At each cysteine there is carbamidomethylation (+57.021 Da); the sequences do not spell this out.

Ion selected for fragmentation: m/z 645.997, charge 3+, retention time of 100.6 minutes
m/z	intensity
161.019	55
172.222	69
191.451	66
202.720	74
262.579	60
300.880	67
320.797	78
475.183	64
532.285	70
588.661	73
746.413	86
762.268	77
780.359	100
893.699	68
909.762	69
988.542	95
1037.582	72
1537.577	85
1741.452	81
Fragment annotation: 532.285 = y4, 746.413 = y6 +TL, 988.542 = y8 +IE
Proposed sequence: ALTDSFQGQIETLQTQR
Probability correct: 60%
Alternatives: something else 40%
Observed mass: 1934.969 Da

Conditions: Organism: Sparus aurata. Experimental condition: material: liver; trial: overcrowding; time: 54 days. Proteins were subjected to digestion with trypsin. The spectra were recorded on Q Exactive.